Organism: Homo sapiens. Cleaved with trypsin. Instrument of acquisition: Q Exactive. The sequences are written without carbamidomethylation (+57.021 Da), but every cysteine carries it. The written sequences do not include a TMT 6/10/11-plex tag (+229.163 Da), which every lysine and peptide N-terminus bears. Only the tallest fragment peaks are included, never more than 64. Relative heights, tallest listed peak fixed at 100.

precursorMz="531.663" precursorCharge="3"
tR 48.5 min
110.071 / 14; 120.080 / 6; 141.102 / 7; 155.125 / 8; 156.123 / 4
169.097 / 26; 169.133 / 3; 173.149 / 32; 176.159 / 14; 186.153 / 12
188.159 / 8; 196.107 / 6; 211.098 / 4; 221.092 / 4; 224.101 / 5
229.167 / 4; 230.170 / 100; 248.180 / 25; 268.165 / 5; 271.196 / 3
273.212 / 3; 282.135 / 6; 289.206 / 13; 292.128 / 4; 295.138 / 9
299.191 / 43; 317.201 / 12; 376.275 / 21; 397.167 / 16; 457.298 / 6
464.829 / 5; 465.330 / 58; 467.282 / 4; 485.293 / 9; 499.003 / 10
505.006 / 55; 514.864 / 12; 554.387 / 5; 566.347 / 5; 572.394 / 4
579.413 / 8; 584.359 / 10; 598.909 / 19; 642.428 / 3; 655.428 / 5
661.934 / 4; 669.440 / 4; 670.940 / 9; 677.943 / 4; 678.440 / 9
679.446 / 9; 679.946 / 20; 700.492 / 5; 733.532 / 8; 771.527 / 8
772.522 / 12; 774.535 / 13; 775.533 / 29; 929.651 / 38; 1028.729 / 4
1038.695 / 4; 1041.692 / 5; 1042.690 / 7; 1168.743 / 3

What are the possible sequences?
1) S(+79.97)PAVPVKK (prob. 99%)

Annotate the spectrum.
intact tag at 230.170 | int PAV at 268.165 | y1 at 376.275 | b1 at 397.167 | y4++ at 465.330 | b3-H3PO4 at 467.282 | p-H3PO4+++ at 499.003 | y5++ at 514.864 | int PVK at 554.387 | b4-H3PO4 at 566.347 | y7++ at 598.909 | y2 at 733.532 | y4 at 929.651 | y5 at 1028.729

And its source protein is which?
Serine/arginine repetitive matrix protein 1 (SRRM1, Q8IYB3), residues 781 to 788.

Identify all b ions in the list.
b1.

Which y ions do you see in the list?
y1, y2, y4, y5 and y7.